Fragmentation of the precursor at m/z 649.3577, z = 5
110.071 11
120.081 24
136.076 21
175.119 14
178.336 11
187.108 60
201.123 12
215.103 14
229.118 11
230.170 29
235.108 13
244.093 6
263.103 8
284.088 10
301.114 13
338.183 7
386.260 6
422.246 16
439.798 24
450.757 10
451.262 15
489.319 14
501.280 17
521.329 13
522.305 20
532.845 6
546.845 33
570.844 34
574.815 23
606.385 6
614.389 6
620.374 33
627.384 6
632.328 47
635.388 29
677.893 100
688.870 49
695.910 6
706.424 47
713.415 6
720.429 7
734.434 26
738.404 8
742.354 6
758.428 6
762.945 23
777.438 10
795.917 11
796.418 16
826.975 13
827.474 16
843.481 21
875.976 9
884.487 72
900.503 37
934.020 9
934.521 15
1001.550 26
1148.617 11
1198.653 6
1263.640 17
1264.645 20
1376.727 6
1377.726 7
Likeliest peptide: DVYK[+229.1629]K[+229.1629]FDLGQDVIDFTGHALALYR - 99%
PTMs: a TMT 6/10/11-plex tag on K4 and a TMT 6/10/11-plex tag on K5 | Chemical formula: C145[13C]8H234N34[15N]2O41 | Cleavages seen: 20 of 23 | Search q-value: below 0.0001 | Source protein: Rab GDP dissociation inhibitor beta (GDI2, P50395) | Position in protein: 170-193 | Taxon: Homo sapiens | Observed mass: 3241.752 Da | Residues the ladder does not order: D1-V2, Y3-K5
Fragment ions: {"immonium H": 110.071, "immonium F": 120.081, "immonium Y": 136.076, "y1+": 175.119, "a2+": 187.108, "int(DL-CO)": 201.123, "b2+": 215.103, "int(DL)": 229.118, "whole tag": 230.170, "int(FD-CO)": 235.108, "int(QD)": 244.093, "int(FD)": 263.103, "int(GQD)": 301.114, "y2+": 338.183, "y7++": 422.246, "y8++": 450.757, "y3+": 451.262, "y9++": 501.280, "int(YK[+229.1629])": 521.329, "y4+": 522.305, "b5++": 546.845, "y10++": 574.815, "b6++": 620.374, "y11++": 632.328, "y5+": 635.388, "b7++": 677.893, "y12++": 688.870, "y6+": 706.424, "b8++": 734.434, "y13++": 738.404, "b9++": 762.945, "y14++": 795.917, "y14++ M+1": 796.418, "b10++": 826.975, "b10++ M+1": 827.474, "y7+": 843.481, "b11-NH3++": 875.976, "b11++": 884.487, "y8+": 900.503, "b12++": 934.020, "b12++ M+1": 934.521, "y9+": 1001.550, "y10+": 1148.617, "y11+": 1263.640, "y11+ M+1": 1264.645, "y12+": 1376.727, "y12+ M+1": 1377.726}

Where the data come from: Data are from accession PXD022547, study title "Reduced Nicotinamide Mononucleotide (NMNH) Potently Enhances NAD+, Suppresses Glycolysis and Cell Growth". The material is from Homo sapiens. The study tests whether reduced nicotinamide mononucleotide (NMNH) raises NAD+ and NADH more strongly than NMN and how it affects glycolysis, the TCA cycle and cell growth. Proteomics of human cultured cells treated with NMNH or control used TMT sixplex labelling, so each run holds a mix of conditions, apparently split into HPLC fractions. Conditions of this sample: material: cultured cells. Protein digestion was performed with trypsin. Mass spectrometer Orbitrap Fusion Lumos, fragmentation HCD.